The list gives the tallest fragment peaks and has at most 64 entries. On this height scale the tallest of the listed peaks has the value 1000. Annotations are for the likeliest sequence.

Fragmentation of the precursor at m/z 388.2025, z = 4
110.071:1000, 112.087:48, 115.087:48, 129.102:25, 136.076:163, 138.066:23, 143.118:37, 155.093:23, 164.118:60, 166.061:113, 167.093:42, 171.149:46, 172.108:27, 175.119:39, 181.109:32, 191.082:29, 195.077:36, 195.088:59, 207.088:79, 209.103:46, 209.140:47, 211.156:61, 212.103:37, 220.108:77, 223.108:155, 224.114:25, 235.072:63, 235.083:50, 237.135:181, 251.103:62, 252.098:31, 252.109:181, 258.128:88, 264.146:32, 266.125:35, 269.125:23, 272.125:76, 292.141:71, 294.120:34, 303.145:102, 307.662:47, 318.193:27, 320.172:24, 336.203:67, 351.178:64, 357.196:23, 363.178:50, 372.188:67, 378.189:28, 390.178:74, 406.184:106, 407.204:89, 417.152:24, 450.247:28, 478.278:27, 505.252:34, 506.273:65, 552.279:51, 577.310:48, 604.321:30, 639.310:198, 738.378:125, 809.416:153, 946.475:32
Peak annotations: immonium H (110.071), y5 (639.310), int. HN (252.109), int. VH (237.135), immonium Y (136.076), int. SY-CO (223.108), y7 (809.416), y6 (738.378), int. HNPG (406.184), int. SYR (407.204), int. PGH (292.141), b3 (336.203), y3-NH3 (372.188), int. VSYR (506.273), int. VHN (351.178), int. SY (251.103), int. GH (195.088), y4 (552.279), int. PGHA (363.178), immonium R-NH3 (112.087), int. VH-CO (209.140), int. HA (209.103), a2 (171.149), int. GH-CO (167.093), int. NP (212.103), int. GHA (266.125), int. HA-CO (181.109), y8 (946.475), b6 (604.321), b4 (450.247), b3-H2O (318.193), int. HN-CO (224.114), int. YR (320.172), int. NPG (269.125)
Rank 1: VVHNPGHAVSYRVD
How sure: fairly confident
Molecular formula: C68H104N22O20
Calculated mass: 1548.7797 Da
Mass error: +0.8 ppm
Share of listed intensity explained: 70%
Species: Scylla paramamosain

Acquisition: Taxonomy: Scylla paramamosain. Cleavage enzyme: trypsin. How were the spectra acquired? On Orbitrap Fusion Lumos, using HCD.